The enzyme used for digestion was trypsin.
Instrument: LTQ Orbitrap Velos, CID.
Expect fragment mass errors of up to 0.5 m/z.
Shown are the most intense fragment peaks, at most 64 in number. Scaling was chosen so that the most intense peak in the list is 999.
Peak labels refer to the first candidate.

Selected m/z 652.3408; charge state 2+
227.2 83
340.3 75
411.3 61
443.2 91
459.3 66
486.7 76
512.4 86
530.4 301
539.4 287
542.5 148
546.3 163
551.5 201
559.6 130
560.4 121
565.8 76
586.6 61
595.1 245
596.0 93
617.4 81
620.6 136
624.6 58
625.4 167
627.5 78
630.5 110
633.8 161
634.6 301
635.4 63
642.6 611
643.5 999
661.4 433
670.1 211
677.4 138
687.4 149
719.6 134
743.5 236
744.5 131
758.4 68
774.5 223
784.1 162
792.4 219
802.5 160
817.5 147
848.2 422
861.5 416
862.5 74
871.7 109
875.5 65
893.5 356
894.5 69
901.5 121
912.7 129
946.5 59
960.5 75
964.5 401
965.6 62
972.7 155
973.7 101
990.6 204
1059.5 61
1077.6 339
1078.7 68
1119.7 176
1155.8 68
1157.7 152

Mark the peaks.
443.2 (b4), 459.3 (y5), 512.4 (b5-H2O), 530.4 (b5), 546.3 (y6), 551.5 (y11-H2O 2+), 560.4 (y11 2+), 625.4 (b6-H2O), 661.4 (y7), 758.4 (b7), 774.5 (y8), 817.5 (a8), 861.5 (y9), 862.5 (y9 iso1), 990.6 (y10), 1119.7 (y11), 1157.7 (b12)

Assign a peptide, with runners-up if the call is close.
{"LAEESIDSGAAIK": 0.99}

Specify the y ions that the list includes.
y5, y6, y7, y8, y9, y10 and y11.

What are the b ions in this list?
b4, b5, b7 and b12.

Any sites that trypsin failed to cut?
No missed cleavages.

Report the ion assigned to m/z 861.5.
m/z 861.5: y9, the last 9 residues (SIDSGAAIK), charge 1+.